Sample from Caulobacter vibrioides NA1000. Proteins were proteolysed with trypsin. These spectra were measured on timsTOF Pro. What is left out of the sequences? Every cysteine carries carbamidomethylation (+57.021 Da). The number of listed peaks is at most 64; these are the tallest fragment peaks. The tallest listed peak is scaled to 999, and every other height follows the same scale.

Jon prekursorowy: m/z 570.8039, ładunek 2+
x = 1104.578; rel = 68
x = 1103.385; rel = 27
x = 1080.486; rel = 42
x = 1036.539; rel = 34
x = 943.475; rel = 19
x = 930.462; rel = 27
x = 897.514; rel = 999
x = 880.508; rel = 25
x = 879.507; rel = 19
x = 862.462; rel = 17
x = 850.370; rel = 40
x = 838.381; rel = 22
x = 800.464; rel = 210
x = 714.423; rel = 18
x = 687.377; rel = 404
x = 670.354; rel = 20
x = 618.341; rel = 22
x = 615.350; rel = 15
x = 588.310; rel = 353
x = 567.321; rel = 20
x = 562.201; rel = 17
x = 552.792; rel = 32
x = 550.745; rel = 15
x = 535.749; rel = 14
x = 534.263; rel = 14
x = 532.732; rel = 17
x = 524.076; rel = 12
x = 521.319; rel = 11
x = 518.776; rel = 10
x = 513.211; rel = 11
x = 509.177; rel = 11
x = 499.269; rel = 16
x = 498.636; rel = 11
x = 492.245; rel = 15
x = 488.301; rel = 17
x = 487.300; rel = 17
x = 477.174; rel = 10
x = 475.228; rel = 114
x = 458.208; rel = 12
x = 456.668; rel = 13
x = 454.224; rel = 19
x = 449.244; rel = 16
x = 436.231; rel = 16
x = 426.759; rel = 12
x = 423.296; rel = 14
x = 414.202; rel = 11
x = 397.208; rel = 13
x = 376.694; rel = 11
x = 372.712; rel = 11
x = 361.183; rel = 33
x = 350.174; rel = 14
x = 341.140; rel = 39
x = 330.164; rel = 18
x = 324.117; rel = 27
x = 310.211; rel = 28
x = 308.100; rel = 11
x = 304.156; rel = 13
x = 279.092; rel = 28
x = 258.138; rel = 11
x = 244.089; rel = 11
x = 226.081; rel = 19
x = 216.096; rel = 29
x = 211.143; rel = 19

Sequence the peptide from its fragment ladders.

At charge 2+, a precursor m/z of 570.8039 gives a neutral mass of 1139.593 Da.

The y-ion series, read from the C-terminus, with a start of 19.018 (water plus a proton):
y2 304.156: +285.138 = possibly E + R, or V + W (order not shown)
y3 361.183: +57.027 = G
y4 475.228: +114.045 = N
y5 588.310: +113.082 = L/I
y6 687.377: +99.067 = V
y7 800.464: +113.087 = L/I
y8 897.514: +97.050 = P
The gap from the last y ion to the whole peptide (MH+) is 243.09, which corresponds to possibly D + Q, or E + N, or G + W (order not shown)

b series from the N-terminal end, starting value H+ (1.007):
b2 244.089: +243.082 = possibly D + Q, or E + N, or G + W (order not shown)
b3 341.140: +97.051 = P
b4 454.224: +113.084 = L/I

So far the sequence reads <243.082>PLVLNG<285.138>, with masses in place of the unread parts. Mass does not tell L from I, so L stands for either.

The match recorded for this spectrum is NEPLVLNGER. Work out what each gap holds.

- NE: calculated 243.086, observed 243.082
- ER: calculated 285.144, observed 285.138
The peptide's calculated mass is 1139.593 Da.

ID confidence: near certain
Assigned peaks: 211.143 -> internal-PL; 216.096 -> a2+; 226.081 -> b2-H2O+; 244.089 -> b2+; 304.156 -> y2+; 310.211 -> internal-PLV; 324.117 -> b3-NH3+; 341.140 -> b3+; 361.183 -> y3+; 423.296 -> internal-PLVL; 454.224 -> b4+; 458.208 -> y4-NH3+; 475.228 -> y4+; 588.310 -> y5+; 670.354 -> y6-NH3+; 687.377 -> y6+; 800.464 -> y7+; 879.507 -> y8-H2O+; 897.514 -> y8+